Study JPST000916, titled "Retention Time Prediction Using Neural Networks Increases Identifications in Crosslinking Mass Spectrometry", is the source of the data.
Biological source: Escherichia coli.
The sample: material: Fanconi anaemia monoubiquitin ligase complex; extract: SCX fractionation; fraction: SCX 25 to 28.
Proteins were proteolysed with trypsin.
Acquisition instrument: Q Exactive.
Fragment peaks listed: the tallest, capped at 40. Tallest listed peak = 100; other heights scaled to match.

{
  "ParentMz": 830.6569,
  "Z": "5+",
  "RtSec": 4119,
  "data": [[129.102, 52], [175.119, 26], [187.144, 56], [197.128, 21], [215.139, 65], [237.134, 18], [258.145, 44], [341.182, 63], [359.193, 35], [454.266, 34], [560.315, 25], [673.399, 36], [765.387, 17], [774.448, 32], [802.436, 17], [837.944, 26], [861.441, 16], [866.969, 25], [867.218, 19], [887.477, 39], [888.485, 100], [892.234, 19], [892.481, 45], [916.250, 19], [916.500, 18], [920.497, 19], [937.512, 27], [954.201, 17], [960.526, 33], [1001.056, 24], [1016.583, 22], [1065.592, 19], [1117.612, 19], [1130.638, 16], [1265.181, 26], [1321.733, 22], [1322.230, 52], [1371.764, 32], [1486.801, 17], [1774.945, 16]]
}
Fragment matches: 175.119 is y1; 187.144 is LT-CO internal; 197.128 is LT-H2O internal; 215.139 is LT internal; 237.134 is HV internal; 258.145 is b3; 341.182 is b4-H2O; 359.193 is b4; 454.266 is b5-H2O; 560.315 is y5; 673.399 is y6; 774.448 is y7; 802.436 is b16-NH3++; 837.944 is y16++; 887.477 is b9; 888.485 is y8; 1001.056 is y19++; 1016.583 is y9; 1130.638 is y10; 1265.181 is y24++; 1321.733 is y25++; 1322.230 is y25++ isotope; 1486.801 is y14
Peptide: SGLTLLTNSAEAIHVLAQSEIKVVSTGGELNKNTLSLQGR (prob. 90%)
Chemical formula: C178H306N52O61; Error: +1.0 ppm; Bond coverage: 15 of 39; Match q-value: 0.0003; Protein match: Uncharacterized HTH-type transcriptional regulator YdjF (ydjF, P77721); Organism: Escherichia coli; Observed mass: 4148.248 Da; Order not fixed by the main ion series: S1-L3, L5-S9, A10-V15, A17-I21, K22-V24, S25-T26, G27-L30, S36-G39